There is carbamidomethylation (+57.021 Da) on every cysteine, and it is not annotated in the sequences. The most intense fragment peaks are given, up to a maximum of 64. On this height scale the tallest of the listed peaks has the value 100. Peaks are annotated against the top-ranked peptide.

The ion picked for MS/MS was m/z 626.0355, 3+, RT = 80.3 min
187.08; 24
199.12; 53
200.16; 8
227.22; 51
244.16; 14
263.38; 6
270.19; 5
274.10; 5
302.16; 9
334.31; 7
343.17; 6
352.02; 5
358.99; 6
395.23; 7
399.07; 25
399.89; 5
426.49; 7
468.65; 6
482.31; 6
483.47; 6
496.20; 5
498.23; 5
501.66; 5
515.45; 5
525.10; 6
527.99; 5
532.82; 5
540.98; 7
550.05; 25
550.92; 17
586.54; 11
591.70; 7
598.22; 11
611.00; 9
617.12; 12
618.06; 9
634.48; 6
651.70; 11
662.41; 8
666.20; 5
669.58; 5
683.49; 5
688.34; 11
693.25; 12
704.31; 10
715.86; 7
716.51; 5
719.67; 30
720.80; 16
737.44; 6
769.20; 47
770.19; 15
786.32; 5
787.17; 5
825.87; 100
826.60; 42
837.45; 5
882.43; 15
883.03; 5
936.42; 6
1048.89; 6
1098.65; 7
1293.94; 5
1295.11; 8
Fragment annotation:
244.16: y2 +PK
586.54: y5 +IDN
719.67: y13^2+
769.20: y14^2+ +V
825.87: y15^2+ +L
882.43: y16^2+ +L
227.22: b2 +LL
525.10: b10^2+
199.12: a2
ID: LLLVDRLPAGLEIDNPK, probability 0.99
Mods: none | Molecular formula: C85H146N22O25 | Bond coverage: 7 of 16 | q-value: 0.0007 | Protein match: Alpha-2-macroglobulin family protein (KEC54_08140, A0AAX3WL24) | Position in protein: 1665-1681 | Protein's organism: Methylorubrum extorquens

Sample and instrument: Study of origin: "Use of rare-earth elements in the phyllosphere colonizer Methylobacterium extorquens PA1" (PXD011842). The sample originates from Methylorubrum extorquens PA1. Conditions of this sample: strain: PA1; material: bacterial cells. The protein sample was treated with trypsin for digestion. Data were collected with HCD fragmentation on Orbitrap Fusion. Fragment m/z values are accurate only to about 0.5.